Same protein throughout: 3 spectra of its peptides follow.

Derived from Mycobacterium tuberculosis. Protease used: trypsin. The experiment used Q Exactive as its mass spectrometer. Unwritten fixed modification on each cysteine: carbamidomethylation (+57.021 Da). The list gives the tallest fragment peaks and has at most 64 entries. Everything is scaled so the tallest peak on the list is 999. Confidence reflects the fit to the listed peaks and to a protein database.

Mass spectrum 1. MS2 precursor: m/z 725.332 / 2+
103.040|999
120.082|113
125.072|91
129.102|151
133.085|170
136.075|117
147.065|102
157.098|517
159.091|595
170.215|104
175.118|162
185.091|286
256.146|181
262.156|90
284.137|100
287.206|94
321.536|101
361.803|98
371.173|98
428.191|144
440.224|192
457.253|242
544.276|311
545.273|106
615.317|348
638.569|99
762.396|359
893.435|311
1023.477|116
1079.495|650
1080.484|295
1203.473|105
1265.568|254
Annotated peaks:
y(10)	1079.495
immonium W	159.091
a(2)	157.098
y(7)	762.396
y(6)	615.317
y(5)	544.276
y(8)	893.435
b(2)	185.091
y(11)	1265.568
y(4)	457.253
y(4)-17	440.224
y(1)	175.118
b(4)	428.191
immonium F	120.082
int. PW	284.137
b(3)	371.173
Best candidate: SPWGEMFASPGQR
Match probability: 0.99

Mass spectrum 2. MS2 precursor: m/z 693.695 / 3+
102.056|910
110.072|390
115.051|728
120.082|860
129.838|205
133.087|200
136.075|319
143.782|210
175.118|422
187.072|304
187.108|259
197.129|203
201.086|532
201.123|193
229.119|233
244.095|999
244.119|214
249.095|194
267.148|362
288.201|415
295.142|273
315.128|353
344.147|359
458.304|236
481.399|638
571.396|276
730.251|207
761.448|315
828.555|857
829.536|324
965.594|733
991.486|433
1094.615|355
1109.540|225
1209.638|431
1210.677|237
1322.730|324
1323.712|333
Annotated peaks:
b(3)	244.095
immonium E	102.056
y(9)	965.594
b(2)	115.051
y(11)	1209.638
y(1)	175.118
immonium H	110.072
y(10)	1094.615
b(4)	315.128
y(12)	1322.730
y(5)	571.396
y(4)	458.304
Best candidate: GGEADLDVLDEHGTVLLAVR
Match probability: 0.99

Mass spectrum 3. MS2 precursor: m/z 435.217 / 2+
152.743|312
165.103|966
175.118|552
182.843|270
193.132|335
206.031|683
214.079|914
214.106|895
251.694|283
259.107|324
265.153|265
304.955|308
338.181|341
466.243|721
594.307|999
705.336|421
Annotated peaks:
y(5)	594.307
y(4)	466.243
y(1)	175.118
y(6)-17	705.336
y(2)	338.181
b(2)-17	259.107
Best candidate: FQQGAYR
Match probability: 0.99

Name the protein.
Mycocerosate synthase (mas, A0ABD4Q2W2).